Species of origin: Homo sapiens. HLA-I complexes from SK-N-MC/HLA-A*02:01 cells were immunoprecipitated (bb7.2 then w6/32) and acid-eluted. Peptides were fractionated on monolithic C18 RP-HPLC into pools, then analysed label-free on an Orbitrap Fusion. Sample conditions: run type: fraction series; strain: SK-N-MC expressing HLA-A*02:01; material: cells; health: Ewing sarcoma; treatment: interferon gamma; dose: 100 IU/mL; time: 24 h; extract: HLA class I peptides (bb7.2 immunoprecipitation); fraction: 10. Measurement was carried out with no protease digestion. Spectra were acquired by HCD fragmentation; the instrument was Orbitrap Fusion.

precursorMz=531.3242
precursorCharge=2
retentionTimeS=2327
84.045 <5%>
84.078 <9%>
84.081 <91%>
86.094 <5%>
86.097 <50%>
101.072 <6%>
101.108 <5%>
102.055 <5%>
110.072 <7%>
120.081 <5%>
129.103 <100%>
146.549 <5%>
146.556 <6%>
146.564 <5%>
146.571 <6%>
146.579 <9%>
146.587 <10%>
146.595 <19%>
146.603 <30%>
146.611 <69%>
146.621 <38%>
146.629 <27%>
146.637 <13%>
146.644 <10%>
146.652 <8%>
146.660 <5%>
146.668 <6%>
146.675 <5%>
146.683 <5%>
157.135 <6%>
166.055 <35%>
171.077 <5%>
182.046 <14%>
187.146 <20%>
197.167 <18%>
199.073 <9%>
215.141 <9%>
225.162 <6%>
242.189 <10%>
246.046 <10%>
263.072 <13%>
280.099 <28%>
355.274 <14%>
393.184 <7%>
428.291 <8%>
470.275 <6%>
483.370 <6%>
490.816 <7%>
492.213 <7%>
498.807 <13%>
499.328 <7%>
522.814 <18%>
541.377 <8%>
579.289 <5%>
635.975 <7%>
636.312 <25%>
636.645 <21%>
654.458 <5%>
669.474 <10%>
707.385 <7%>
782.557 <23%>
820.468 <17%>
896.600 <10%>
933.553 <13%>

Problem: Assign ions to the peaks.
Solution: 166.06 (y1 +M[Oxidation]) | 280.10 (y2 +N) | 393.18 (y3 +I) | 579.29 (y5 +SV) | 707.39 (y6 +K) | 820.47 (y7 +I) | 933.55 (y8 +L) | 242.19 (b2 +KL) | 355.27 (b3 +I) | 483.37 (b4 +K) | 669.47 (b6 +SV) | 782.56 (b7 +I) | 896.60 (b8 +N) | 102.06 (y1-CH4SO) | 263.07 (y2-NH3) | 225.16 (b2-NH3) | 101.11 (a1) | 499.33 (precursor-CH4SO++) | 522.81 (precursor-NH3++) | 428.29 (int IKSV) | 84.08 (K-NH3 immonium) | 86.10 (L/I immonium)

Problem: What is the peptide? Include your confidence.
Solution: KLIKSVINM[Oxidation]
Certainty: 99%